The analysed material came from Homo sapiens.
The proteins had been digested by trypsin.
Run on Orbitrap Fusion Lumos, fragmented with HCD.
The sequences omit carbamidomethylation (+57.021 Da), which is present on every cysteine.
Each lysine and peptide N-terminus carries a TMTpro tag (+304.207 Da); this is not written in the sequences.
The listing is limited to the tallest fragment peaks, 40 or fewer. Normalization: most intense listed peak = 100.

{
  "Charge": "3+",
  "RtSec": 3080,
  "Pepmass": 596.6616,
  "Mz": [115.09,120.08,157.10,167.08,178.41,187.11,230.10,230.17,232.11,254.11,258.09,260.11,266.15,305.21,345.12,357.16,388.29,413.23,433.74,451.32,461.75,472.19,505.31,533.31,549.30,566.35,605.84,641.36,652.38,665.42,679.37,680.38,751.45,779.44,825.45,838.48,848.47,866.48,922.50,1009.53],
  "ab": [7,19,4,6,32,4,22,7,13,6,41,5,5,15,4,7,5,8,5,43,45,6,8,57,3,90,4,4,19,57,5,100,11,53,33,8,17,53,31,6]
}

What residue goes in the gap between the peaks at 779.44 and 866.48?
gap=87.04; residue=serine (S); residue mass=87.03

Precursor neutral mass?
1786.963 Da; that is (m/z − 1.00728) times 3.

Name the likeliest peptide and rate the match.
- PMFVSPCVDK [0.99]

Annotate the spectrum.
b3+ (680.38) | y2+ (566.35) | y3+ (665.42) | b2+ (533.31) | b5+ (866.48) | b4+ (779.44) | y5++ (461.75) | y1+ (451.32) | internal-PC (258.09) | y4+ (825.45) | y5+ (922.50) | internal-PC-CO (230.10) | F immonium (120.08) | a3+ (652.38) | b5-H2O+ (848.47) | intact tag (305.21) | internal-CV-CO (232.11) | a4+ (751.45) | y4++ (413.23) | a2+ (505.31) | a5+ (838.48) | internal-PCV (357.16) | internal-PCVD (472.19) | y6+ (1009.53) | internal-CV (260.11) | internal-SPC (345.12) | internal-VS (187.11)